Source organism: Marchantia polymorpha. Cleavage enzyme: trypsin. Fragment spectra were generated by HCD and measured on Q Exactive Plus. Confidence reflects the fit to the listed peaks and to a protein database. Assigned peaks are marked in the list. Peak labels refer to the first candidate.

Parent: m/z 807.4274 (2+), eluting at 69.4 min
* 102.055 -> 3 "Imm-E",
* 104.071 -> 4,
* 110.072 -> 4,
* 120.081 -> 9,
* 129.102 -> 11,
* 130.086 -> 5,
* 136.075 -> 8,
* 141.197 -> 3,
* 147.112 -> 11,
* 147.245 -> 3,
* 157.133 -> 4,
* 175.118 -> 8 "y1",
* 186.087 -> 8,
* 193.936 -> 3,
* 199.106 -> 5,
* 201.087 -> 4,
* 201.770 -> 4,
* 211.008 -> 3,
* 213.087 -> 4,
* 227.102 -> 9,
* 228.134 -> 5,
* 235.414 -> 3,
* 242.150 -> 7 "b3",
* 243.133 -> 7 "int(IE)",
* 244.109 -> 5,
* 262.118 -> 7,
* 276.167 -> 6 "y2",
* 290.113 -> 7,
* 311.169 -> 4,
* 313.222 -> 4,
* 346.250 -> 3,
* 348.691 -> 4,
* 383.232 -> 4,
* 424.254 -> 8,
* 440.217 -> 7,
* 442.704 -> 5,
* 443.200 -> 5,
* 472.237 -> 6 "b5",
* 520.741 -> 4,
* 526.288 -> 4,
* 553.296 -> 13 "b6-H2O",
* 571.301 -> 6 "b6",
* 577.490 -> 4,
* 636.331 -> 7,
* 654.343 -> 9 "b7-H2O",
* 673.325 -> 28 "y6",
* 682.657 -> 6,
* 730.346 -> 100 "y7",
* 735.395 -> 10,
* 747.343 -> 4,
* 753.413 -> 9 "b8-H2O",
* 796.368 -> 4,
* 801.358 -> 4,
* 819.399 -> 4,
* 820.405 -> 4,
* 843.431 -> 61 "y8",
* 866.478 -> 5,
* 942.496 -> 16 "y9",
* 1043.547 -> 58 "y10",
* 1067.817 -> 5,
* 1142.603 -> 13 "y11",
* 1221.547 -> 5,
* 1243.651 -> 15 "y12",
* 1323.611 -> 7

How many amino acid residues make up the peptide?
It contains 16 residues.

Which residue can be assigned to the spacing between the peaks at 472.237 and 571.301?
The gap equals 99.064 and corresponds to valine (V), which has a residue mass of 99.068.

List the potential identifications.
GAIETVTVLGPNGETR
Posterior probability: 99%

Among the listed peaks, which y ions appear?
y1, y2, y6, y7, y8, y9, y10, y11 and y12.

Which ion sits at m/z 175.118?
The peak at m/z 175.118 comes from y1, that is, the last residue (R), charge 1+.

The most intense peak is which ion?
The ion y7 gives the peak at m/z 730.346; it corresponds to the last 7 residues (GPNGETR), charge 1+.

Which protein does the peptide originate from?
DnaJ homologue subfamily C GRV2/DNAJC13 N-terminal domain-containing protein (AXG93_857s1430, A0A176WCD4), residues 913 to 928; number of other genes with the same peptide: 1.